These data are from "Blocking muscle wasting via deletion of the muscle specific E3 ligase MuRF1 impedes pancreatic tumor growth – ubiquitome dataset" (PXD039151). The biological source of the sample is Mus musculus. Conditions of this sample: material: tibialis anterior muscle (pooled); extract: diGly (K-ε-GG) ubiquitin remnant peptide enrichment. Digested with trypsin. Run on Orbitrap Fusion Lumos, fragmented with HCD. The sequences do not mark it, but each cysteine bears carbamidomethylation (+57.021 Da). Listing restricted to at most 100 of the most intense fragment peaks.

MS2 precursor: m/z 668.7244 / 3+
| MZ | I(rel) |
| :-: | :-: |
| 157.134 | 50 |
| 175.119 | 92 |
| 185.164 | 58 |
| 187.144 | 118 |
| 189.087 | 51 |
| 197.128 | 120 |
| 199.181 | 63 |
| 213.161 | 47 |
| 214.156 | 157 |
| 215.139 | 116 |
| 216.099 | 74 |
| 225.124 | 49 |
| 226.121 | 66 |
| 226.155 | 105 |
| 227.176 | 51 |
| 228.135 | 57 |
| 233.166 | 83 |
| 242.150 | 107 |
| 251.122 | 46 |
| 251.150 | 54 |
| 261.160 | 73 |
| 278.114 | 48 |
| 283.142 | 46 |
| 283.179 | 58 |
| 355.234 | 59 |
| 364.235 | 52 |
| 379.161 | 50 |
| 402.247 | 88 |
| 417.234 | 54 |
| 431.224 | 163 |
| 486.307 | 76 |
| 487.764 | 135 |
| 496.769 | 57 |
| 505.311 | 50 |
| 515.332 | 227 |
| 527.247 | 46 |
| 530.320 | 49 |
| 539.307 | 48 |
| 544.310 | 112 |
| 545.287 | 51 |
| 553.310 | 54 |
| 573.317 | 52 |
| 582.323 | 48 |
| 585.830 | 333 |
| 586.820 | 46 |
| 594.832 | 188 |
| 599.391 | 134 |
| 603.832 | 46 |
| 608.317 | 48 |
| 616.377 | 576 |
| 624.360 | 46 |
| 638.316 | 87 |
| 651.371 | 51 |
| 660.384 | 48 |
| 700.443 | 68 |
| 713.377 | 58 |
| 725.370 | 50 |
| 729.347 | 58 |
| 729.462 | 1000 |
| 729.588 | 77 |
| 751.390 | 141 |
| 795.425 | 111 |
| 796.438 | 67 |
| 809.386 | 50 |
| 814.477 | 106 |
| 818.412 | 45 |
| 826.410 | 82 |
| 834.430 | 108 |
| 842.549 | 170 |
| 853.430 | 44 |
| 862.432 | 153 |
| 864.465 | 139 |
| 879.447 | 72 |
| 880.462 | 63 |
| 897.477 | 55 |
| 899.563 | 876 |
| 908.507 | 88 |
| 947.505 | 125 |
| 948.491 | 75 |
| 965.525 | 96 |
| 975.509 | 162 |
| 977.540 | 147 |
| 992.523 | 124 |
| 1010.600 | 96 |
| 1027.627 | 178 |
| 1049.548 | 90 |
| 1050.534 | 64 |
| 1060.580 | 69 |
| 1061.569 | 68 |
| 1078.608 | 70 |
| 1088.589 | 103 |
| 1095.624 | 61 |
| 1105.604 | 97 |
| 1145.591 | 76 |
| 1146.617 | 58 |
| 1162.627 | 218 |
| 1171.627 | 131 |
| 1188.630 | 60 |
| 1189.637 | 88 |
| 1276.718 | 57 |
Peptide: PKFLITNYQGILTLNIR - 99%
Formula: C94H154N24O24
Calculated monoisotopic mass: 2003.1568 Da
Share of listed intensity explained: 50%
Backbone bonds with an ion: 13 of 16
Protein: Myosin-binding protein C, fast-type (Mybpc2, Q5XKE0)
Observed mass: 2003.151 Da
Termini: one end was not made by the enzyme
Peak assignments:
175.119	y1
402.247	y3
515.332	y4
616.377	y5
729.462	y6
842.549	y7
899.563	y8
1027.627	y9
226.155	b2
486.307	b4
599.391	b5
700.443	b6
814.477	b7
977.540	b8
1105.604	b9
553.310	b9²⁺
1162.627	b10
1010.600	y9-NH3
505.311	y9-H2O²⁺
1088.589	b9-NH3
1145.591	b10-NH3
187.144	internal IT-CO
197.128	internal IT-H2O
199.181	internal LI-CO
215.139	internal IT
216.099	internal TN
227.176	internal LI
228.135	internal LN
233.166	internal FL-CO
261.160	internal FL
278.114	internal NY
379.161	internal TNY